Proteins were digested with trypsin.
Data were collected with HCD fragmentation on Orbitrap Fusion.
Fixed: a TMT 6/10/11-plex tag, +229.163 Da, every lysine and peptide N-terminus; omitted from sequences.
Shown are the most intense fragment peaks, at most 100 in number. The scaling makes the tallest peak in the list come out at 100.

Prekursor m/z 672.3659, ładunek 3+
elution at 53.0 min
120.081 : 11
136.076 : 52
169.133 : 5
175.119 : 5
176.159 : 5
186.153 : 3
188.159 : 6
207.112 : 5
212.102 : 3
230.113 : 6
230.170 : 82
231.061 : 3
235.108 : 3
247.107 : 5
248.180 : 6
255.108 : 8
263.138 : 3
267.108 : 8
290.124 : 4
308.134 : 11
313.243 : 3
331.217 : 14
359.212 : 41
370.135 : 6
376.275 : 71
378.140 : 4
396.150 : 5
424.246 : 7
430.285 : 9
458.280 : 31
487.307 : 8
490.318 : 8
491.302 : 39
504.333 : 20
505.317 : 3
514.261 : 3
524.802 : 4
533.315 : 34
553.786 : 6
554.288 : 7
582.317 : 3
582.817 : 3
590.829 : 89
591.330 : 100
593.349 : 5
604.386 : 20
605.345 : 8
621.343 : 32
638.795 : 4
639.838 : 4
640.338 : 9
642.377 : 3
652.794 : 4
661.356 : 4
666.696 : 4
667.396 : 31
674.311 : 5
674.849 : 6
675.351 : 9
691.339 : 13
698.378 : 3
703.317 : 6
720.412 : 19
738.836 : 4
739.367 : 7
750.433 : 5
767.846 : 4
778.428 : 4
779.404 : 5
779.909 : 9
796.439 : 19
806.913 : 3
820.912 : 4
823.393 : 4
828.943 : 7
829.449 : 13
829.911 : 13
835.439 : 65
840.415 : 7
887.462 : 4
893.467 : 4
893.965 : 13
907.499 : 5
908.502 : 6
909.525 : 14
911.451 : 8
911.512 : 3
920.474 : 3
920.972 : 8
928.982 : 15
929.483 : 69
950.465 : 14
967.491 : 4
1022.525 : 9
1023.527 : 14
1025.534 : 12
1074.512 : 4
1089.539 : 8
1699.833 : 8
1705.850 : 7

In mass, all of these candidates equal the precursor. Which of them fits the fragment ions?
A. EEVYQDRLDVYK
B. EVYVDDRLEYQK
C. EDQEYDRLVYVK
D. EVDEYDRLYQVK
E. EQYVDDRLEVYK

Answer: B
Matches among the b and y ions: 3 for A, 17 for B, 3 for C, 5 for D and 3 for E.

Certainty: 99%
Labelled peaks: y7 2+ 13C = 591.33; y7 2+ = 590.83; cleaved tag = 230.17; y1 = 376.28; b5 = 835.44; Imm-Y = 136.08; b1 = 359.21; y6 2+ = 533.32; b3 = 621.34; b2 = 458.28; y3 = 667.40; y2 = 504.33; b4 = 720.41; y4 = 796.44; a1 = 331.22; b6 = 950.47; y5 = 909.53; y11 2+ 13C = 829.45; y10 2+ 13C = 779.91; a2 = 430.29; b9 2+ 13C = 675.35; b7-NH3 = 1089.54; y2-NH3 = 487.31; b7 2+ 13C = 554.29; y11 2+ = 828.94; b7 2+ = 553.79; b9 2+ = 674.85; y10 2+ = 779.40; a3 = 593.35; y4-H2O = 778.43; y6-NH3 2+ = 524.80; p-NH3 3+ = 666.70; DRLE internal = 514.26; y7-NH3 2+ 13C = 582.82; DD internal = 231.06; VY internal = 263.14; y7-NH3 2+ = 582.32